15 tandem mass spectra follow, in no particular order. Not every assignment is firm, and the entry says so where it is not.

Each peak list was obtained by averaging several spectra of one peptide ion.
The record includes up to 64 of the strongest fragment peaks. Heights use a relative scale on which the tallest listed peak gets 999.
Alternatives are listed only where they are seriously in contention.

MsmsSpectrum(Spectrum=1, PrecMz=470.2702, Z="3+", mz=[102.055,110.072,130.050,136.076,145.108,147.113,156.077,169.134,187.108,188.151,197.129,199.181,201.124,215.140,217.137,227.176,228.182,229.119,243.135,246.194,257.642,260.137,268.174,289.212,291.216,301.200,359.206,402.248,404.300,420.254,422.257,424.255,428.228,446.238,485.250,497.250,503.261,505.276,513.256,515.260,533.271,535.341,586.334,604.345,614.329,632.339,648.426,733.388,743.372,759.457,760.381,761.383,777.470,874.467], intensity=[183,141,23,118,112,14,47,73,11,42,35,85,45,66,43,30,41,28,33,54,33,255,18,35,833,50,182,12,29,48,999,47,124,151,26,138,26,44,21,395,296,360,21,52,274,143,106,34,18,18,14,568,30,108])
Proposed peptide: (+144.10)-DVSSVELLMK(+144.10)
Confidence: secure, 99%
Mods: an iTRAQ 4-plex tag on the N-terminus and an iTRAQ 4-plex tag on K10; Cleavages seen: 9 of 9
What each peak is: imm(E) (102.055) | cleaved tag (145.108) | internal-VS (187.108) | internal-LL-CO (199.181) | internal-VE-CO (201.124) | internal-EL-CO (215.140) | internal-LL (227.176) | internal-VE (229.119) | internal-EL (243.135) | b1 (260.137) | y3++ (268.174) | y1 (291.216) | b2 (359.206) | y2 (422.257) | b3-H2O (428.228) | b3 (446.238) | a4 (505.276) | b4-H2O (515.260) | b4 (533.271) | y3 (535.341) | a5 (604.345) | b5-H2O (614.329) | b5 (632.339) | y4 (648.426) | a6 (733.388) | b6-H2O (743.372) | y5-H2O (759.457) | b6 (761.383) | y5 (777.470) | b7 (874.467)

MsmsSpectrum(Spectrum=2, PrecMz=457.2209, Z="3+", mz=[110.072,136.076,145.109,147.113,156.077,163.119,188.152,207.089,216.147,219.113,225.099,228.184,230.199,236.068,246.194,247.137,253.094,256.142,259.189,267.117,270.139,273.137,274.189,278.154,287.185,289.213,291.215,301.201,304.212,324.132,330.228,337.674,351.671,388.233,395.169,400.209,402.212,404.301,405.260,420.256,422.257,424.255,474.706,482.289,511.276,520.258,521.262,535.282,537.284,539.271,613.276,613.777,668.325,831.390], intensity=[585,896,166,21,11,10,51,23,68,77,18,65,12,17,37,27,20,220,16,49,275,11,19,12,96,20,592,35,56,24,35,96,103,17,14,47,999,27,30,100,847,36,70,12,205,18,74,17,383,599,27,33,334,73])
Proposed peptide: (+144.10)-AADHYMDMK(+144.10)
Confidence: secure, 99%
Mods: an iTRAQ 4-plex tag on the N-terminus and an iTRAQ 4-plex tag on K9; Cleavages seen: 8 of 8
What each peak is: imm(H) (110.072) | imm(Y) (136.076) | cleaved tag (145.109) | a1 (188.152) | b1 (216.147) | internal-DH-CO (225.099) | internal-DH (253.094) | a2 (259.189) | b4++ (270.139) | y1-NH3 (274.189) | b2 (287.185) | y1 (291.215) | internal-ADH (324.132) | b5++ (351.671) | b3 (402.212) | y2 (422.257) | b7++ (474.706) | a4 (511.276) | y3-NH3 (520.258) | b4-H2O (521.262) | y3 (537.284) | b4 (539.271) | y4 (668.325) | y5 (831.390)

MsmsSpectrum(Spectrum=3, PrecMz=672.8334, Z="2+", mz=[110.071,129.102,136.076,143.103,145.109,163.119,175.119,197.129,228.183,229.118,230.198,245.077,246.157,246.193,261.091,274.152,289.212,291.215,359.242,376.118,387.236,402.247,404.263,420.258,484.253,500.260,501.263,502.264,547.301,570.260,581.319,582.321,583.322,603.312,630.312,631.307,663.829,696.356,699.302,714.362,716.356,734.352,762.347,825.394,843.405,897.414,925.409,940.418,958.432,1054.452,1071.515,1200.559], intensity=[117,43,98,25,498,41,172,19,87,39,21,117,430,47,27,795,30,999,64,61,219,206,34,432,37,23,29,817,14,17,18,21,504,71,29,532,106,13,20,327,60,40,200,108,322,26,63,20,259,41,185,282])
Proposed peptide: (+144.10)-EIDEMYEK(+144.10)
Confidence: secure, 99%
Mods: an iTRAQ 4-plex tag on the N-terminus and an iTRAQ 4-plex tag on K8; Cleavages seen: 7 of 7
What each peak is: imm(Y) (136.076) | cleaved tag (145.109) | internal-ID (229.118) | internal-DE (245.077) | a1 (246.157) | internal-EM (261.091) | b1 (274.152) | y1 (291.215) | a2 (359.242) | internal-DEM (376.118) | b2 (387.236) | y2-H2O (402.247) | y2 (420.258) | b3-H2O (484.253) | b3 (502.264) | y3 (583.322) | a4 (603.312) | b4 (631.307) | p-H2O++ (663.829) | y4-H2O (696.356) | y4 (714.362) | a5 (734.352) | b5 (762.347) | y5-H2O (825.394) | y5 (843.405) | a6 (897.414) | b6 (925.409) | y6-H2O (940.418) | y6 (958.432) | b7 (1054.452) | y7 (1071.515)

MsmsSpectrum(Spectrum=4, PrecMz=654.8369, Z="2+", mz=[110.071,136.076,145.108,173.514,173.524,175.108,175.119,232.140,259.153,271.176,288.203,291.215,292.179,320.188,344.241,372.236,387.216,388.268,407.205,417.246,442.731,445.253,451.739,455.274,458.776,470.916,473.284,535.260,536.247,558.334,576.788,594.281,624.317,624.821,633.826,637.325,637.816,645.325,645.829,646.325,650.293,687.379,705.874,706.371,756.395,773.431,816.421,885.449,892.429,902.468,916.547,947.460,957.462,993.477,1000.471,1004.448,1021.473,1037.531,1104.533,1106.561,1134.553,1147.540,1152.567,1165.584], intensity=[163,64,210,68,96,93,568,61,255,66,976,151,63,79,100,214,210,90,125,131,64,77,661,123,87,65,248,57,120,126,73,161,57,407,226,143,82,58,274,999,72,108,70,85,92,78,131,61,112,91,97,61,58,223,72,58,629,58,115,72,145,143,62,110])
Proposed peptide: (+144.10)-FDEAREELR
Confidence: secure, 99%
Mods: an iTRAQ 4-plex tag on the N-terminus; Cleavages seen: 6 of 8
What each peak is: cleaved tag (145.108) | y1 (175.119) | y2-NH3 (271.176) | y2 (288.203) | b1 (292.179) | y6++ (387.216) | b2 (407.205) | y3 (417.246) | y7-H2O++ (442.731) | y7++ (451.739) | b3 (536.247) | p-H2O++ (645.829) | p-NH3++ (646.325) | y6-NH3 (756.395) | y6 (773.431) | y7-NH3 (885.449) | b6 (892.429) | y7 (902.468) | a7 (993.477) | y8-NH3 (1000.471) | b7-NH3 (1004.448) | b7 (1021.473) | a8 (1106.561) | b8 (1134.553)

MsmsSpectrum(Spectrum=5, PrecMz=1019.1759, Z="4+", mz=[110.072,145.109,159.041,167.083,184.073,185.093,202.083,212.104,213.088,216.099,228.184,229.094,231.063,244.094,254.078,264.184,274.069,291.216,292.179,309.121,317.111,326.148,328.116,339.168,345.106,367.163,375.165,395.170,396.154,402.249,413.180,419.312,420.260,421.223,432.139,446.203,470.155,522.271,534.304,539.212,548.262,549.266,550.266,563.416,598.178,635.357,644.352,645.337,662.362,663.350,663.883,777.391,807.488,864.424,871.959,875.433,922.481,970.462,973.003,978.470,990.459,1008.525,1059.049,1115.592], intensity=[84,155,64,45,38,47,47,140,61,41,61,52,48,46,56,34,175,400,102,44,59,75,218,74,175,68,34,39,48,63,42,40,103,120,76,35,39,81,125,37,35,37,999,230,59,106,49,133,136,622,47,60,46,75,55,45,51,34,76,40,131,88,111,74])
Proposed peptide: (+144.10)-FEEIPDDPNNS(+79.97)LDNTENSEHMNTNNNSDQNEK(+144.10)
Confidence: outside chance, 30%
Alternative assignments: (+144.10)-FEEIPDDPNNSLDNTENS(+79.97)EHMNTNNNSDQNEK(+144.10) (outside chance, 30%); (+144.10)-FEEIPDDPNNSLDNT(+79.97)ENSEHMNTNNNSDQNEK(+144.10) (outside chance, 15%); (+144.10)-FEEIPDDPNNSLDNTENSEHMNT(+79.97)NNNSDQNEK(+144.10) (outside chance, 15%)
Localization is not certain.
What each peak is, assuming the first: imm(H) (110.072) | cleaved tag (145.109) | internal-NS-H2O (184.073) | internal-PD-CO (185.093) | internal-NS (202.083) | internal-PN (212.104) | internal-PD (213.088) | internal-NT (216.099) | internal-NN (229.094) | internal-DD (231.063) | internal-EN (244.094) | a1 (264.184) | y1 (291.216) | b1 (292.179) | internal-NSD (317.111) | internal-PNN (326.148) | internal-PDD (328.116) | y2-H2O (402.249) | y2 (420.260) | b2 (421.223) | a3 (522.271) | y3 (534.304) | internal-PDDPN (539.212) | b3 (550.266) | a4 (635.357) | y4-H2O (644.352) | b4-H2O (645.337) | y4 (662.362) | b4 (663.350) | y5 (777.391) | y6 (864.424) | b6 (875.433) | y7 (978.470) | b7 (990.459)

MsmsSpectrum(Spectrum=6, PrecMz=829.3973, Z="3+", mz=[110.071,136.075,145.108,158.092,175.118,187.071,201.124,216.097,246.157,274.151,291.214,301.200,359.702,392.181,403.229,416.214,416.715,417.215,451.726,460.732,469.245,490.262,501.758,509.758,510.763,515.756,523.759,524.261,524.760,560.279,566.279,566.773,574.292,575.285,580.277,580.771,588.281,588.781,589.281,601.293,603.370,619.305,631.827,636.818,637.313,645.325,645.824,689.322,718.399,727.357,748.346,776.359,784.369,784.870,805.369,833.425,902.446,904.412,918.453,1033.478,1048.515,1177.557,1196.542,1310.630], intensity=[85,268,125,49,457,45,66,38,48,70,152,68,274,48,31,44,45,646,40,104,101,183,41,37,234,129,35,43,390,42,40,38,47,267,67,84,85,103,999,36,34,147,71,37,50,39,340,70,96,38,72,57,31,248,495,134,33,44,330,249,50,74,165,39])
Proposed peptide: (+144.10)-EGK(+144.10)DDSQELYDIGEESLDR
Confidence: secure, 99%
Mods: an iTRAQ 4-plex tag on the N-terminus and an iTRAQ 4-plex tag on K3; Cleavages seen: 16 of 18
What each peak is: imm(Y) (136.075) | cleaved tag (145.108) | y1-NH3 (158.092) | y1 (175.118) | internal-GE (187.071) | internal-SL (201.124) | internal-SQ (216.097) | a1 (246.157) | b1 (274.151) | b4++ (359.702) | internal-LYD (392.181) | y3 (403.229) | b5++ (417.215) | b6-H2O++ (451.726) | b6++ (460.732) | y4 (490.262) | b7-H2O++ (515.756) | b7++ (524.760) | internal-GK(+144.10)DD (560.279) | b8-H2O++ (580.277) | b8-NH3++ (580.771) | b8++ (589.281) | y5-H2O (601.293) | b3 (603.370) | y5 (619.305) | b9-H2O++ (636.818) | b9-NH3++ (637.313) | b9++ (645.824) | b4 (718.399) | b10++ (727.357) | y6 (748.346) | b11-NH3++ (776.359) | b11++ (784.870) | y7 (805.369) | b5 (833.425) | b6-H2O (902.446) | y8 (918.453) | y9 (1033.478) | b7 (1048.515) | b8 (1177.557) | y10 (1196.542)

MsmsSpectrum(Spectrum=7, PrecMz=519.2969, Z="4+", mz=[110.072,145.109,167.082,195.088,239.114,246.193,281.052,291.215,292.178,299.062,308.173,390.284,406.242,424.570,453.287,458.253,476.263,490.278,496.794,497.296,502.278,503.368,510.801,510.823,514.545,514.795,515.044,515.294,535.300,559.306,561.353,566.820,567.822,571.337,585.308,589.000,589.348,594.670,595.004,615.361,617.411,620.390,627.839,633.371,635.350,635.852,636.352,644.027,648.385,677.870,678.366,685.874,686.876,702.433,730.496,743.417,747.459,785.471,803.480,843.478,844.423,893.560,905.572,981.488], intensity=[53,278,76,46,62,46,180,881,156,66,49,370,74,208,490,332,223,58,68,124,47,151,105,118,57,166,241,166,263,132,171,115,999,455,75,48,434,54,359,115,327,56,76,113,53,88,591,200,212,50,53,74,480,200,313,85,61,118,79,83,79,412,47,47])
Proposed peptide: (+144.10)-FPSLITHNDK(+144.10)INDK(+144.10)
Confidence: secure, 99%
Mods: an iTRAQ 4-plex tag on the N-terminus, an iTRAQ 4-plex tag on K10 and an iTRAQ 4-plex tag on K14; Cleavages seen: 12 of 13
What each peak is: imm(H) (110.072) | cleaved tag (145.109) | internal-TH (239.114) | y1 (291.215) | b1 (292.178) | y2 (406.242) | y8+++ (424.570) | y5++ (453.287) | y9+++ (458.253) | b3 (476.263) | y3-H2O (502.278) | y6++ (510.801) | p-H2O++++ (514.795) | p-NH3++++ (515.044) | p-NH3++++ M+1 (515.294) | y7-NH3++ (559.306) | a4 (561.353) | y7++ (567.822) | b4-H2O (571.337) | b9++ (585.308) | b4 (589.348) | y13+++ (595.004) | y4-H2O (615.361) | y8-NH3++ (627.839) | y4 (633.371) | y8++ (636.352) | y9-H2O++ (677.870) | y9-NH3++ (678.366) | y9++ (686.876) | b5 (702.433) | y10++ (743.417) | b6-H2O (785.471) | b6 (803.480) | y12++ (843.478) | y5 (905.572)

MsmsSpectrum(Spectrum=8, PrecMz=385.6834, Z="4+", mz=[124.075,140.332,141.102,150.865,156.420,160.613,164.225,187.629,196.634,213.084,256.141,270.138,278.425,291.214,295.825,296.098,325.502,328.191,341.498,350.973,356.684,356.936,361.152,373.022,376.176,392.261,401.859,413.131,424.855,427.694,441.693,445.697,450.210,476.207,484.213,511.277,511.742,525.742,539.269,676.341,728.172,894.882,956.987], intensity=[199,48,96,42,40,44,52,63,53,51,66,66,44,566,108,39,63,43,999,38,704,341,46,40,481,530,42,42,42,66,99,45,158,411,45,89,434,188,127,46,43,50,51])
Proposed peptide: (+144.10)-EQHPDMS(+79.97)VTK(+144.10)
Confidence: secure, 99%
Mods: an iTRAQ 4-plex tag on the N-terminus, phosphorylation on S7 and an iTRAQ 4-plex tag on K10; Cleavages seen: 5 of 9
What each peak is: y2-H2O++ (187.629) | y2++ (196.634) | b3++ (270.138) | y1 (291.214) | b5++ (376.176) | y2 (392.261) | b6++ (441.693) | b7-H3PO4++ (476.207) | a3 (511.277) | b8-H3PO4++ (525.742) | b3 (539.269)

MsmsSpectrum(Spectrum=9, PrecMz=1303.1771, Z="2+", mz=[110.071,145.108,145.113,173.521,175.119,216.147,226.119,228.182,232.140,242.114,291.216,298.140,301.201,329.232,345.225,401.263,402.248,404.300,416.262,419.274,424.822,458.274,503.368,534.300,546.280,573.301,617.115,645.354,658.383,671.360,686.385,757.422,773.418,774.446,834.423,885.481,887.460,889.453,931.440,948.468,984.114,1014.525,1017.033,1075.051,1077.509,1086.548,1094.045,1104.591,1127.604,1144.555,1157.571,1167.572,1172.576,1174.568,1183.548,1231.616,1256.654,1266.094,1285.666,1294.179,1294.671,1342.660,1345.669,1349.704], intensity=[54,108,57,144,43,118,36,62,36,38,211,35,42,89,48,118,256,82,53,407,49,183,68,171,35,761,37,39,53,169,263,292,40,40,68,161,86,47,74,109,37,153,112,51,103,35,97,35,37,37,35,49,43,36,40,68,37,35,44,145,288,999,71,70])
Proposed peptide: (+144.10)-ALEDLAQELEK(+144.10)ENYHDQK(+144.10)
Confidence: secure, 99%
Mods: an iTRAQ 4-plex tag on the N-terminus, an iTRAQ 4-plex tag on K11 and an iTRAQ 4-plex tag on K18; Cleavages seen: 17 of 17
What each peak is: imm(H) (110.071) | cleaved tag (145.108) | b1 (216.147) | y1 (291.216) | b2 (329.232) | y2-H2O (401.263) | y2-NH3 (402.248) | y2 (419.274) | b3 (458.274) | y3 (534.300) | b4 (573.301) | a5 (658.383) | y4 (671.360) | b5 (686.385) | b6 (757.422) | y5 (834.423) | b7 (885.481) | y6-NH3 (931.440) | y6 (948.468) | b8 (1014.525) | y14++ (1017.033) | y7 (1077.509) | b16++ (1094.045) | b9 (1127.604) | b10 (1256.654) | p-H2O++ (1294.179) | p-NH3++ (1294.671) | y8 (1349.704)

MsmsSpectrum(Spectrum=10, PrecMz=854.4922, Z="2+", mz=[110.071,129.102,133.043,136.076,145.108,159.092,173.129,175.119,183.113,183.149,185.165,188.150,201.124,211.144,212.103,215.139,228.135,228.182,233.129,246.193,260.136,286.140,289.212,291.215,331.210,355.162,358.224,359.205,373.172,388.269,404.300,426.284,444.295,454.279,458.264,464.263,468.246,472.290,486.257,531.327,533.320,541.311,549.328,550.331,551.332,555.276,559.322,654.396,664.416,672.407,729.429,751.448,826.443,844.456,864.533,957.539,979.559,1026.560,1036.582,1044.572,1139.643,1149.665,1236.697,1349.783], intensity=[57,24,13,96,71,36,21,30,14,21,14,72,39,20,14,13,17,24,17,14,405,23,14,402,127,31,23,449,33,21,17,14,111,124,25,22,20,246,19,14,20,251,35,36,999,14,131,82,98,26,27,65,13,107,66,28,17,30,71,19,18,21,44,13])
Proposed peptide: (+144.10)-DVISLGDLSLPYK(+144.10)
Confidence: secure, 99%
Mods: an iTRAQ 4-plex tag on the N-terminus and an iTRAQ 4-plex tag on K13; Cleavages seen: 12 of 12
What each peak is: imm(Y) (136.076) | cleaved tag (145.108) | internal-IS-CO (173.129) | internal-IS-H2O (183.113) | internal-LP-CO (183.149) | internal-IS (201.124) | internal-LP (211.144) | b1 (260.136) | internal-LGD (286.140) | y1 (291.215) | a2 (331.210) | b2 (359.205) | internal-SLGD (373.172) | a3 (444.295) | y2 (454.279) | b3 (472.290) | a4 (531.327) | y3-H2O (533.320) | b4-H2O (541.311) | y3 (551.332) | b4 (559.322) | b5-H2O (654.396) | y4 (664.416) | b5 (672.407) | b6 (729.429) | y5 (751.448) | b7-H2O (826.443) | b7 (844.456) | y6 (864.533) | b8 (957.539) | y7 (979.559) | b9-H2O (1026.560) | y8 (1036.582) | b9 (1044.572) | b10-H2O (1139.643) | y9 (1149.665) | y10 (1236.697) | y11 (1349.783)

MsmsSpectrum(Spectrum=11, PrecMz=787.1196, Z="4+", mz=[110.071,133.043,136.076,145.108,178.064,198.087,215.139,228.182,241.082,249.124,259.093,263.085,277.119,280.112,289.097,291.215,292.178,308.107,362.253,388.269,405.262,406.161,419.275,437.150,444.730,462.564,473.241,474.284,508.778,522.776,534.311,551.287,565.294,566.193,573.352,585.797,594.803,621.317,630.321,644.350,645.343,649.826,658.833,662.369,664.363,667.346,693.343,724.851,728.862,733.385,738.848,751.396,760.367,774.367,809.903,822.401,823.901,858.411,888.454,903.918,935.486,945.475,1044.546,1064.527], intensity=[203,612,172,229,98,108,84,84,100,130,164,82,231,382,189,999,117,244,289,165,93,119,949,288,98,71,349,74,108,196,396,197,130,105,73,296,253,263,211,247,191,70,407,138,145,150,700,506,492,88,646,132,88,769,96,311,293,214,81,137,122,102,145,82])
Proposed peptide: (+144.10)-FLC(+57.02)VSHGVGSAGC(+57.02)AVC(+57.02)FEELC(+57.02)QNGAK(+144.10)
Confidence: secure, 99%
Mods: an iTRAQ 4-plex tag on the N-terminus, carbamidomethylation on C3, carbamidomethylation on C13, carbamidomethylation on C16, carbamidomethylation on C21 and an iTRAQ 4-plex tag on K26; Cleavages seen: 19 of 25
What each peak is: imm(H) (110.071) | imm(C(cam)) (133.043) | cleaved tag (145.108) | internal-EE-H2O (241.082) | internal-FE-CO (249.124) | internal-EE (259.093) | internal-FE (277.119) | internal-C(+57.02)F-CO (280.112) | internal-C(+57.02)Q (289.097) | y1 (291.215) | b1 (292.178) | internal-C(+57.02)F (308.107) | y2 (362.253) | b2 (405.262) | internal-FEE (406.161) | y3 (419.275) | internal-C(+57.02)FE (437.150) | b6++ (444.730) | b7++ (473.241) | b8++ (522.776) | b9++ (551.287) | b3 (565.294) | internal-C(+57.02)FEE (566.193) | b10-H2O++ (585.797) | b10++ (594.803) | b11-H2O++ (621.317) | b11++ (630.321) | y5-NH3 (644.350) | y5-NH3 M+1 (645.343) | b12-H2O++ (649.826) | b12++ (658.833) | b4 (664.363) | b5-H2O (733.385) | b13++ (738.848) | b5 (751.396) | b14++ (774.367) | b15++ (823.901) | b6 (888.454) | b16++ (903.918) | b7 (945.475) | b8 (1044.546)

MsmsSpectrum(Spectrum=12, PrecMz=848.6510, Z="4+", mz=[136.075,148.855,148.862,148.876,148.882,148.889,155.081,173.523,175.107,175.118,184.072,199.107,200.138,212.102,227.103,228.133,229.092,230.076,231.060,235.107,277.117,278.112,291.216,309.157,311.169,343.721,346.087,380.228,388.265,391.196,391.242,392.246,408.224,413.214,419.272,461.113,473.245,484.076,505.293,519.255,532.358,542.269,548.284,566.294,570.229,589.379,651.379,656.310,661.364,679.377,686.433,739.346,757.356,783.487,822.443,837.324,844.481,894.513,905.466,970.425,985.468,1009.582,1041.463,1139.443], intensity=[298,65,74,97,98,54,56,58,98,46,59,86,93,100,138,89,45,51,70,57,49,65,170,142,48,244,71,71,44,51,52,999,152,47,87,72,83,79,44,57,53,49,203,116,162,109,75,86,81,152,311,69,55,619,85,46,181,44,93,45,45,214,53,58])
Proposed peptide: (+144.10)-DVNS(+79.97)NTLDDDDFEPPNVGTIPEPPGIQK(+144.10)
Confidence: probable, 85%
Mods: an iTRAQ 4-plex tag on the N-terminus, phosphorylation on S4 and an iTRAQ 4-plex tag on K28; Cleavages seen: 9 of 27
What each peak is: internal-PG (155.081) | internal-EP-CO (199.107) | internal-PN (212.102) | internal-EP (227.103) | internal-DD (231.060) | internal-FE (277.117) | y1 (291.216) | internal-PPN (309.157) | internal-PNV (311.169) | y5++ (343.721) | internal-DDD (346.087) | y6++ (392.246) | internal-PPNV (408.224) | y2 (419.272) | internal-DDDD (461.113) | b3 (473.245) | y8++ (505.293) | y3 (532.358) | b4-H3PO4 (542.269) | internal-PPNVGT (566.294) | y4 (589.379) | b5-H3PO4 (656.310) | y5 (686.433) | b6-H3PO4 (757.356) | y6 (783.487) | b6-H2O (837.324) | y15++ (844.481) | y7-H2O (894.513) | b8-H3PO4 (985.468) | y8 (1009.582)

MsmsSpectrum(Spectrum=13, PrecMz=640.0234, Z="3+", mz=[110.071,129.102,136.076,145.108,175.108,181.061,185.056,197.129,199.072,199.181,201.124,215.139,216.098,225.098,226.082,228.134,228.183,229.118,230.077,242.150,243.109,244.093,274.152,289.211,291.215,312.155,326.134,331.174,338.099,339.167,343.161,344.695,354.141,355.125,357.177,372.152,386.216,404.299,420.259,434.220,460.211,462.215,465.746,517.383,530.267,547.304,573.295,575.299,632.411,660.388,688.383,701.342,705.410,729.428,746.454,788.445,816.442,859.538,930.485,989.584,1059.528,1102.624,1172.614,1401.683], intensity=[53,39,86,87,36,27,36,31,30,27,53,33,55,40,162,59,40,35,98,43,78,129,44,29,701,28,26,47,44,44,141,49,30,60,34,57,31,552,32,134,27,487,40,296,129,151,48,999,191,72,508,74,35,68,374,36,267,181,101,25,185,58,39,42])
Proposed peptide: (+144.10)-EGMLIQNELNDLLK(+144.10)
Confidence: secure, 99%
Mods: an iTRAQ 4-plex tag on the N-terminus and an iTRAQ 4-plex tag on K14; Cleavages seen: 13 of 13
What each peak is: cleaved tag (145.108) | internal-DL-CO (201.124) | internal-NE-CO (216.098) | internal-NE-H2O (226.082) | internal-LN (228.134) | internal-DL (229.118) | internal-ND (230.077) | internal-IQ (242.150) | internal-QN (243.109) | internal-NE (244.093) | b1 (274.152) | y1 (291.215) | b2 (331.174) | internal-NEL-H2O (339.167) | internal-LND (343.161) | internal-QNE-H2O (354.141) | internal-NEL (357.177) | internal-QNE (372.152) | y2 (404.299) | a3 (434.220) | b3 (462.215) | y3 (517.383) | a4 (547.304) | b4 (575.299) | y4 (632.411) | a5 (660.388) | b5 (688.383) | y5-NH3 (729.428) | y5 (746.454) | a6 (788.445) | b6 (816.442) | y6 (859.538) | b7 (930.485) | b8 (1059.528) | y8 (1102.624) | b9 (1172.614) | b11 (1401.683)

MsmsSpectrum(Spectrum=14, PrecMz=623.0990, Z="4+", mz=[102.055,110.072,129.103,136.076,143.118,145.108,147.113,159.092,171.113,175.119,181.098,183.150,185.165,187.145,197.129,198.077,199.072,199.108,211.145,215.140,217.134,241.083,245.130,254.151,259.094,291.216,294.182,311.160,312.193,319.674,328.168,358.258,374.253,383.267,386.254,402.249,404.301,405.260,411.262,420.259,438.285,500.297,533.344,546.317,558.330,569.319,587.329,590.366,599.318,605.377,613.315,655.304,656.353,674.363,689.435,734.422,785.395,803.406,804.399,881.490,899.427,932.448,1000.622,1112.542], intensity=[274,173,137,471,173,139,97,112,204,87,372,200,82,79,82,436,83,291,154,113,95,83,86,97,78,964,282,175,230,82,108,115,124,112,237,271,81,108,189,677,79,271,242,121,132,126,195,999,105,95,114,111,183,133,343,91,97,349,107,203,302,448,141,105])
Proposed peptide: (+144.10)-AGINSSEEPTIVFPTIVGIEK(+144.10)
Confidence: secure, 99%
Mods: an iTRAQ 4-plex tag on the N-terminus and an iTRAQ 4-plex tag on K21; Cleavages seen: 12 of 20
What each peak is: imm(E) (102.055) | internal-GI-CO (143.118) | cleaved tag (145.108) | internal-GI (171.113) | internal-PT-H2O (181.098) | internal-TI-CO (187.145) | internal-TI-H2O (197.129) | internal-PT (199.108) | internal-TI (215.140) | internal-FP-CO (217.134) | internal-EE-H2O (241.083) | internal-FP (245.130) | internal-EE (259.094) | y1 (291.216) | internal-PTI-H2O (294.182) | internal-PTI (312.193) | a3 (358.258) | internal-IVGI (383.267) | b3 (386.254) | y2-H2O (402.249) | internal-PTIV (411.262) | y2 (420.259) | b4 (500.297) | y3 (533.344) | internal-PTIVF (558.330) | b5-H2O (569.319) | b5 (587.329) | y4 (590.366) | b6-H2O (656.353) | b6 (674.363) | y5 (689.435) | b7-H2O (785.395) | b7 (803.406) | b7 M+1 (804.399) | b8 (932.448) | y8 (1000.622) | b10-H2O (1112.542)

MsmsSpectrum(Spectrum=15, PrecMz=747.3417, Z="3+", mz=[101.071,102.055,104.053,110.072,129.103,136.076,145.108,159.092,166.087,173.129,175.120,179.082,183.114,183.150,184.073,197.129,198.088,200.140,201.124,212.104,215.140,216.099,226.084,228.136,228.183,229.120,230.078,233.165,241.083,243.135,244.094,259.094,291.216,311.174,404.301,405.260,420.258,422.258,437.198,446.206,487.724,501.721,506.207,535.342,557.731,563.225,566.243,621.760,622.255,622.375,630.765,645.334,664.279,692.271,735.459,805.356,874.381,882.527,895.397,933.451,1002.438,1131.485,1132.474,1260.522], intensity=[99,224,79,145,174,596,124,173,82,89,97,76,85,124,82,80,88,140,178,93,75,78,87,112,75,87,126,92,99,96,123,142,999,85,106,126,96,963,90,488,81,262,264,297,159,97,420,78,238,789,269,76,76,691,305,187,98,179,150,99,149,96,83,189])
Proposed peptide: (+144.10)-DMDGEIS(+79.97)QEEFLSIMK(+144.10)
Confidence: secure, 99%
Mods: an iTRAQ 4-plex tag on the N-terminus, phosphorylation on S7 and an iTRAQ 4-plex tag on K16; Cleavages seen: 10 of 15
What each peak is: imm(Q) (101.071) | imm(E) (102.055) | imm(M) (104.053) | cleaved tag (145.108) | internal-LS-CO (173.129) | internal-LS-H2O (183.114) | internal-LS (201.124) | internal-EI-CO (215.140) | internal-EE-H2O (241.083) | internal-EI (243.135) | internal-EE (259.094) | y1 (291.216) | y2 (422.258) | b3 (506.207) | y3 (535.342) | b4 (563.225) | y4 (622.375) | a5 (664.279) | b5 (692.271) | y5 (735.459) | b6 (805.356) | b7-H3PO4 (874.381) | y6 (882.527) | b8-H3PO4 (1002.438) | b9-H3PO4 (1131.485) | b9-H3PO4 M+1 (1132.474) | b10-H3PO4 (1260.522)

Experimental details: Sample: Plasmodium falciparum. Ion dissociation was performed by HCD.